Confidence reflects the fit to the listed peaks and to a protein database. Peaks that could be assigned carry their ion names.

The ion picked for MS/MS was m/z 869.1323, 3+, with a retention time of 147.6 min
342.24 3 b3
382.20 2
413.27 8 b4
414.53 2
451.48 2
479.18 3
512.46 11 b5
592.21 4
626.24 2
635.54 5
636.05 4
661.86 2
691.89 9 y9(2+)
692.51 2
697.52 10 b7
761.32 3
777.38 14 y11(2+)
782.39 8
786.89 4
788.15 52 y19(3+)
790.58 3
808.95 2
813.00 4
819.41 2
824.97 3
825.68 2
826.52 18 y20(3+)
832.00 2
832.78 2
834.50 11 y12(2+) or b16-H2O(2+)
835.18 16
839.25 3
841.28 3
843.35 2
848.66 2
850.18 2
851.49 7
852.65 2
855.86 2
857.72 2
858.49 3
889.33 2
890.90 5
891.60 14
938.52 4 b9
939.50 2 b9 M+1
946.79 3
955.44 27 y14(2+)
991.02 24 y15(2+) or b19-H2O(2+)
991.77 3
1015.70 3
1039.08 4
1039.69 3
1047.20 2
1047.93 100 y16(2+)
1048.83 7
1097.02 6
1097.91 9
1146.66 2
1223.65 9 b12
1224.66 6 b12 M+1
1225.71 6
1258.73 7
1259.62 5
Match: [Acetyl]-SDPAVNAQLDGIISDFEALK[TMTpro]R, probability 99%
Modifications: acetylation on the N-terminus and a TMTpro tag on K20 | Formula: C108[13C]7H186N28[15N]2O38 | Mass error: +1.2 ppm | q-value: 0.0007 | Protein's organism: Mus musculus | Stretches of unproven order: N6-A7, Q8-L9, G11-I12, I13-R21

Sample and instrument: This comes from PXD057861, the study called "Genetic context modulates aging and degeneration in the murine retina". The sample analysed here came from Mus musculus. Conditions of this sample: material: retina; mixed conditions: nine mouse strains at 4, 12 and 18 months, both sexes, plus pooled carrier channel. For digestion, trypsin was used. Precursors were fragmented using CID; instrument: Orbitrap Eclipse. The fragment scans are low resolution (about ±0.5 m/z).